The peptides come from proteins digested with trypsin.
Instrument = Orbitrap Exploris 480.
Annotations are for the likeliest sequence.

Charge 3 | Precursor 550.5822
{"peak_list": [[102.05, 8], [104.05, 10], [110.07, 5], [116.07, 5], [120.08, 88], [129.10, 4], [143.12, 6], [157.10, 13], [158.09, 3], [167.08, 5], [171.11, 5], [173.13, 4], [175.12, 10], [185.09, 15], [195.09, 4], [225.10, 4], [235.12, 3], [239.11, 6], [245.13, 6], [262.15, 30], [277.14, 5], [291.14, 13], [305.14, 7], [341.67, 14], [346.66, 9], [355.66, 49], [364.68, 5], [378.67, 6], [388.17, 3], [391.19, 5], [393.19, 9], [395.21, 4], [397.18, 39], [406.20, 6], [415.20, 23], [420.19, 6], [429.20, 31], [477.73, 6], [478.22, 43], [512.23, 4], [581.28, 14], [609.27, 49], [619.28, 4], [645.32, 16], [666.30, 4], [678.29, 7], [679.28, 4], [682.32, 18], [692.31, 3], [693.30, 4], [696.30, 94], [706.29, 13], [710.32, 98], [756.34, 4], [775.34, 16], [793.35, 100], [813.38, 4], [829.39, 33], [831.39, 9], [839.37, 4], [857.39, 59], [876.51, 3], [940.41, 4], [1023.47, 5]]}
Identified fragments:
| m/z | ion |
|---|---|
| 175.12 | y1 +R |
| 262.15 | y2 +S |
| 391.19 | y3 +E |
| 478.22 | y4 +S |
| 609.27 | y5 +M |
| 305.14 | y5++ |
| 696.30 | y6 +S |
| 793.35 | y7 +P |
| 397.18 | y7++ |
| 940.41 | y8 +F |
| 239.11 | b2 +TH |
| 395.21 | b3 +R |
| 581.28 | b5 +GE |
| 291.14 | b5++ |
| 710.32 | b6 +E |
| 355.66 | b6++ |
| 857.39 | b7 +F |
| 429.20 | b7++ |
| 477.73 | b8++ +P |
| 158.09 | y1-NH3 |
| 245.13 | y2-NH3 |
| 678.29 | y6-H2O |
| 775.34 | y7-H2O |
| 388.17 | y7-H2O++ |
| 692.31 | b6-H2O |
| 693.30 | b6-NH3 |
| 346.66 | b6-H2O++ |
| 839.37 | b7-H2O |
| 420.19 | b7-H2O++ |
| 1023.47 | b9-H2O |
| 512.23 | b9-H2O++ |
| 682.32 | a6 |
| 829.39 | a7 |
| 157.10 | internal-PS-CO |
| 167.08 | internal-PS-H2O |
| 185.09 | internal-PS |
| 102.05 | E immonium |
| 104.05 | M immonium |
| 110.07 | H immonium |
| 120.08 | F immonium |
Assignment: THRGEEFPSMSESR (confidence 99%)
Modifications: none | Error: -1.0 ppm | Share of listed intensity explained: 85% | Backbone bonds with an ion: 11 of 13 | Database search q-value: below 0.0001